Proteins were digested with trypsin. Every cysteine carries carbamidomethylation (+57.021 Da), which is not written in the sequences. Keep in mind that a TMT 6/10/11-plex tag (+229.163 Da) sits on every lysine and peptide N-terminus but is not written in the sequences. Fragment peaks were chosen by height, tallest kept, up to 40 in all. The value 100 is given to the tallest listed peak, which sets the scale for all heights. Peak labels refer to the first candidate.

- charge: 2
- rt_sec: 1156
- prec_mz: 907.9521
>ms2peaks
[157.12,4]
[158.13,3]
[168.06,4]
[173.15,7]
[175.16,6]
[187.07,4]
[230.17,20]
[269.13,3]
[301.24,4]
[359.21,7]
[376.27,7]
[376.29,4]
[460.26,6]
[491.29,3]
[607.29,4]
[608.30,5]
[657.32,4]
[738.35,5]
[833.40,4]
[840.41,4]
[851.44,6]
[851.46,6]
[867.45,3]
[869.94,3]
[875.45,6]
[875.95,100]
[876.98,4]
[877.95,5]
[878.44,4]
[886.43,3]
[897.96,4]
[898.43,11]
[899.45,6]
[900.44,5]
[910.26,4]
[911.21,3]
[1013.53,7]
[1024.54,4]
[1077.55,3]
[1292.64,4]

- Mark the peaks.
  359.21 b1, 376.27 y1, 460.26 b2, 491.29 y2, 607.29 b3, 738.35 y4, 851.44 y5, 875.95 parent-CH4SO 2+, 899.45 parent-NH3 2+, 1013.53 b9-CH4SO, 1077.55 b9

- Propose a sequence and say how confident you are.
  ETM[Oxidation]GGATAICSDK
Match probability: 0.99

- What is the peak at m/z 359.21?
  The signal at m/z 359.21 corresponds to b1, namely the first residue (E), charge 1+.

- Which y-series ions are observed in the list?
  y1, y2, y4 and y5.

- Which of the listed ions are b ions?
  b1, b2, b3 and b9.